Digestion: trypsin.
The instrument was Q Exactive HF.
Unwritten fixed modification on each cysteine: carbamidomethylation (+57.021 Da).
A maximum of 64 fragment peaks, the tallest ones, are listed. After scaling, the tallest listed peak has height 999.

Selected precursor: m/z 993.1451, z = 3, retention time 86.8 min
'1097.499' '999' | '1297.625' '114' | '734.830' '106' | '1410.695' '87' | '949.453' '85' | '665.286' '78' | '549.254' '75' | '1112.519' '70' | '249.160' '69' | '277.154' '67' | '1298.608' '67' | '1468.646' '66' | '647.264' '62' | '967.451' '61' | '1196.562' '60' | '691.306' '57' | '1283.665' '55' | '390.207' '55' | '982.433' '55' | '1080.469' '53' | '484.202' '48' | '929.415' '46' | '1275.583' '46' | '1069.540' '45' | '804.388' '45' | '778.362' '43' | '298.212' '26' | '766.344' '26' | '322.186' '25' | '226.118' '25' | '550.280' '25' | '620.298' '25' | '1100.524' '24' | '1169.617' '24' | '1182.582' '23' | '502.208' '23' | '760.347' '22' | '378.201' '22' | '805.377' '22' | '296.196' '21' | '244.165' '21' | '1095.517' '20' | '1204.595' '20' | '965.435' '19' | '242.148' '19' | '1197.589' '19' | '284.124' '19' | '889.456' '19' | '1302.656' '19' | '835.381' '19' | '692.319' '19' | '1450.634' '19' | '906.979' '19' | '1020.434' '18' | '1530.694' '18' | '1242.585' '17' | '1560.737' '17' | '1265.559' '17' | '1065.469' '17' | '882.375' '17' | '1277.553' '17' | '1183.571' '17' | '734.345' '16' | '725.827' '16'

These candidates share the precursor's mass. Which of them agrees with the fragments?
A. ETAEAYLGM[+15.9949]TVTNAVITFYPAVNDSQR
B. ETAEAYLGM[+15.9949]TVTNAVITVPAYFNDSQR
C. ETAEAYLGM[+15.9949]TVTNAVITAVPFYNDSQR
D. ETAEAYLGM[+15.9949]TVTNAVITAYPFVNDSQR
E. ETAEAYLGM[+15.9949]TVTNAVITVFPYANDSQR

ETAEAYLGM[+15.9949]TVTNAVITVPAYFNDSQR (B). Tally of matched b and y ions: 11 for A, 15 for B, 12 for C, 11 for D and 13 for E.

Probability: 0.99
Ion assignments: 390.207 -> y3; 766.344 -> y6; 929.415 -> y7; 1097.499 -> y9; 549.254 -> y9^2; 1196.562 -> y10; 1297.625 -> y11; 1410.695 -> y12; 1100.524 -> y20^2; 502.208 -> b5; 665.286 -> b6; 778.362 -> b7; 835.381 -> b8; 982.433 -> b9; 1468.646 -> b14; 1080.469 -> y9-NH3; 889.456 -> y16-H2O^2; 284.124 -> b3-H2O; 484.202 -> b5-H2O; 647.264 -> b6-H2O; 760.347 -> b7-H2O; 1065.469 -> b10-H2O; 1265.559 -> b12-H2O; 1450.634 -> b14-H2O; 249.160 -> YL-CO internal; 277.154 -> YL internal